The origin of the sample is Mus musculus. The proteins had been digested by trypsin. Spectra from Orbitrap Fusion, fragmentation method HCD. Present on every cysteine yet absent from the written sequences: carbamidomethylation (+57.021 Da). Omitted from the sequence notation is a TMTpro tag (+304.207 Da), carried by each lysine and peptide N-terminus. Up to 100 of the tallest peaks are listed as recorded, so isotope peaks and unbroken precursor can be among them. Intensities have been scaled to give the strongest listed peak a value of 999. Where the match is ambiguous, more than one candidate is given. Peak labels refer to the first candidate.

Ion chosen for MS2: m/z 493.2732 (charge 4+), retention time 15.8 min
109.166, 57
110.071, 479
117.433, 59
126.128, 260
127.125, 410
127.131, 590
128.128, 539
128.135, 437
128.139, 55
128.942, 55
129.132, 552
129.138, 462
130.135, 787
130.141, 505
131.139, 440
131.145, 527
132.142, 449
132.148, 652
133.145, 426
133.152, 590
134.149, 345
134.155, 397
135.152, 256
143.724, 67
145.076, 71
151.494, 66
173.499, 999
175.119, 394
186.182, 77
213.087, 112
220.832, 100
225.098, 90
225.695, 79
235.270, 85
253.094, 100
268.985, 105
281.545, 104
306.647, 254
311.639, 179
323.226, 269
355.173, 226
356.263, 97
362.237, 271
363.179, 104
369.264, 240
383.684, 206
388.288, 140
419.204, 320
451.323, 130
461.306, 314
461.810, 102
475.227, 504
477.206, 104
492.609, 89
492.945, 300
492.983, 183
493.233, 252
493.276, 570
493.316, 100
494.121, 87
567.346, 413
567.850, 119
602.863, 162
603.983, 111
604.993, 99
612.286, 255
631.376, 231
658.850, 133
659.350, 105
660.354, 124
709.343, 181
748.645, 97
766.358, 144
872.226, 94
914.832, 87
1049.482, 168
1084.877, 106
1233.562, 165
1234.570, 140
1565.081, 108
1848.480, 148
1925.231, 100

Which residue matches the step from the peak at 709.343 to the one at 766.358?
Gap 57.015: glycine (G), residue mass 57.021.

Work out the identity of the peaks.
* 175.12 = y1 +R
* 475.23 = y4 +GQD
* 612.29 = y5 +H
* 306.65 = y5++
* 709.34 = y6 +P
* 355.17 = y6++
* 766.36 = y7 +G
* 383.68 = y7++
* 419.20 = y8++ +A
* 1049.48 = y10 +PD
* 1233.56 = y12 +PS
* 369.26 = b1++ +K
* 461.31 = b3++ +PS
* 567.35 = b5++ +PD
* 602.86 = b6++ +A
* 631.38 = b7++ +G
* 493.28 = precursor++++
* 213.09 = internal PD
* 363.18 = internal AGPH
* 110.07 = immonium H
* 126.13 = tag reporter
* 127.13 = tag reporter
* 127.13 = tag reporter
* 128.13 = tag reporter
* 128.14 = tag reporter
* 128.14 = tag reporter
* 129.13 = tag reporter
* 129.14 = tag reporter
* 130.14 = tag reporter
* 130.14 = tag reporter
* 131.14 = tag reporter
* 131.15 = tag reporter
* 132.14 = tag reporter
* 132.15 = tag reporter
* 133.15 = tag reporter
* 133.15 = tag reporter
* 134.15 = tag reporter
* 134.16 = tag reporter
* 135.15 = tag reporter
* 461.81 = b3++ 13C
* 567.85 = b5++ 13C
* 1234.57 = y12 13C

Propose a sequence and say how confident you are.
KPSPDAGPHGQDR, almost certain

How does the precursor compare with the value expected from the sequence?
Using the theoretical m/z of 493.2729, one obtains an error of +0.5 ppm.

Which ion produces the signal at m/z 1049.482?
The peak at m/z 1049.482 is assigned to y10, which represents the last 10 residues (PDAGPHGQDR), charge 1+.

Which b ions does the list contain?
b1, b3, b5, b6 and b7.